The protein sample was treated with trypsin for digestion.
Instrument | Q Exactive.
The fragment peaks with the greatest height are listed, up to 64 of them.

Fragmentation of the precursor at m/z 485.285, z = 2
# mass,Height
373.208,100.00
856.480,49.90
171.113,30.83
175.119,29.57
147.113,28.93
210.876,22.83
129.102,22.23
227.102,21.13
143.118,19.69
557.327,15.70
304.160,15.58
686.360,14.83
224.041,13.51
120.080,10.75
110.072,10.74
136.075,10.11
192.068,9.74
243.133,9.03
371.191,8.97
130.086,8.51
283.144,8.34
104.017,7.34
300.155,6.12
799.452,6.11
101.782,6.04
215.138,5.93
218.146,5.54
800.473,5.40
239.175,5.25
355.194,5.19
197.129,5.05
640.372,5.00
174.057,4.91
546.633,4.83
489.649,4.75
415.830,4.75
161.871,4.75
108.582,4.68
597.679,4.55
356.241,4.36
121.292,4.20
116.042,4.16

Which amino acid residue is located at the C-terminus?
K (lysine).

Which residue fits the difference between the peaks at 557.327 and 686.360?
A residue mass of 129.043, that of glutamate (E), matches the observed gap of 129.033.

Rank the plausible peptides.
IGLEALPEK
Reliability: very high, 99%

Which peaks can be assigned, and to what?
129.10 = y1-H2O, 130.09 = y1-NH3, 143.12 = a2, 147.11 = y1, 171.11 = b2, 215.14 = LE-CO internal, 227.10 = PE internal, 243.13 = LE internal, 300.16 = GLE internal, 355.19 = y3-H2O, 371.19 = GLEA internal, 373.21 = y3, 557.33 = y5, 686.36 = y6, 799.45 = y7, 856.48 = y8

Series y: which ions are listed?
y1, y3, y5, y6, y7 and y8.

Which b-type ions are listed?
b2.

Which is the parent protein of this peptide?
Probable cell division protein WhiA (whiA, O06975), residues 252 to 260.

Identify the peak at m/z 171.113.
m/z 171.113 is b2: the first 2 residues (IG), charge 1+.